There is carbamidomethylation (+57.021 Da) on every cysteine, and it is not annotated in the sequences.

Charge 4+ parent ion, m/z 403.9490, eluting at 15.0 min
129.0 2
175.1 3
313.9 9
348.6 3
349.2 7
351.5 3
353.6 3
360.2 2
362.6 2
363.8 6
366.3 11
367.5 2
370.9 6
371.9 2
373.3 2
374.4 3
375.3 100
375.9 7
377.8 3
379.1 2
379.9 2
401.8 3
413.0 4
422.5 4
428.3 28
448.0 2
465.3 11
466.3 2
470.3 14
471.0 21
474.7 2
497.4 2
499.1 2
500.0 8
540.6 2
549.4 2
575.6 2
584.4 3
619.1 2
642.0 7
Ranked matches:
#1 DSKDS(+27.99)LHANTANRR 80%
Annotated peaks:
129.0 2 unassigned
175.1 3 unassigned
313.9 9 y8^3
348.6 3 unassigned
349.2 7 unassigned
351.5 3 unassigned
353.6 3 unassigned
360.2 2 unassigned
362.6 2 unassigned
363.8 6 unassigned
366.3 11 y6^2
367.5 2 unassigned
370.9 6 unassigned
371.9 2 unassigned
373.3 2 unassigned
374.4 3 unassigned
375.3 100 unassigned
375.9 7 unassigned
377.8 3 unassigned
379.1 2 unassigned
379.9 2 unassigned
401.8 3 y7^2
413.0 4 unassigned
422.5 4 unassigned
428.3 28 unassigned
448.0 2 unassigned
465.3 11 y12-H2O^3 or y12-NH3^3
466.3 2 unassigned
470.3 14 y8^2
471.0 21 unassigned
474.7 2 unassigned
497.4 2 unassigned
499.1 2 unassigned
500.0 8 unassigned
540.6 2 unassigned
549.4 2 unassigned
575.6 2 unassigned
584.4 3 y10^2
619.1 2 unassigned
642.0 7 unassigned

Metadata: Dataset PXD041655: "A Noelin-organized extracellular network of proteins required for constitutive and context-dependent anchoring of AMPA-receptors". Species in the dataset: Mus musculus and Rattus norvegicus. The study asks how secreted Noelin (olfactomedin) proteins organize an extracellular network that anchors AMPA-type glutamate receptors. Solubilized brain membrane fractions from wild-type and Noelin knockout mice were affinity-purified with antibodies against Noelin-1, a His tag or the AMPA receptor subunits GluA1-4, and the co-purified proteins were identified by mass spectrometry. Experimental condition: method: Orbitrap Elite, nanoLC-MS/MS, CID top-10, positive; genotype: wild type; treatment: affinity purification with anti-GluA1-4 antibody mix. Enzyme used for proteolysis: trypsin. Fragmentation method: CID. Low-resolution MS/MS; allow 0.5 m/z on fragment masses.